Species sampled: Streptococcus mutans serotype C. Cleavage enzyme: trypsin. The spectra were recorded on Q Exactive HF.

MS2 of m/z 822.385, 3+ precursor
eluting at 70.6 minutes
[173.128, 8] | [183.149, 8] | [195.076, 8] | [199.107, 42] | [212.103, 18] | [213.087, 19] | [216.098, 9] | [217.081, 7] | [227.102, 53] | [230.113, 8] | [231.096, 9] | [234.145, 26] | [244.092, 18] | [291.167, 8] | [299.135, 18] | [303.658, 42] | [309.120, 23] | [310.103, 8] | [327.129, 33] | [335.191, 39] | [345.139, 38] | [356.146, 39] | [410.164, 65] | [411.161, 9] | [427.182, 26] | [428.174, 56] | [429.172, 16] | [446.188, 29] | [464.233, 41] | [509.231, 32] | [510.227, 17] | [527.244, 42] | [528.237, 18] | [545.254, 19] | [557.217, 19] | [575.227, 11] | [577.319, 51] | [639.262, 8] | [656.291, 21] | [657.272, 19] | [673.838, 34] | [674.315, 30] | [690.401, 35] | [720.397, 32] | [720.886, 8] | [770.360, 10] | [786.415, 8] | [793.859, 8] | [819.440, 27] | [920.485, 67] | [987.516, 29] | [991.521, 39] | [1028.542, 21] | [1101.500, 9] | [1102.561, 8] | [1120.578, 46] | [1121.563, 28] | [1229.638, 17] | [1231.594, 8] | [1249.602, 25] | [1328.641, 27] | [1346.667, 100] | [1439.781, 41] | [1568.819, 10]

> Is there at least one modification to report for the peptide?
No, none.

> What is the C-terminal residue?
K (lysine).

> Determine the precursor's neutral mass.
The m/z less the proton mass (1.00728), all multiplied by 3, is 2464.133 Da.

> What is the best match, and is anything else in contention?
* ESQTVETDQTPEEATEIIETSK - 0.99

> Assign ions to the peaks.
[(199.107, "int TP"), (212.103, "int QT-H2O"), (213.087, "int ET-H2O"), (216.098, "int SQ"), (217.081, "b2"), (227.102, "int PE"), (230.113, "int QT"), (231.096, "int ET"), (234.145, "y2"), (244.092, "int DQ"), (327.129, "b3-H2O"), (335.191, "y3"), (345.139, "b3"), (356.146, "int PEE"), (427.182, "int PEEA"), (428.174, "b4-H2O"), (446.188, "b4"), (464.233, "y4"), (527.244, "b5-H2O"), (528.237, "b5-NH3"), (545.254, "b5"), (577.319, "y5"), (656.291, "b6-H2O"), (657.272, "b6-NH3"), (673.838, "y12^2+"), (690.401, "y6"), (819.440, "y7"), (920.485, "y8"), (991.521, "y9"), (1102.561, "y10-H2O"), (1120.578, "y10"), (1231.594, "y11-H2O"), (1249.602, "y11"), (1328.641, "y12-H2O"), (1346.667, "y12")]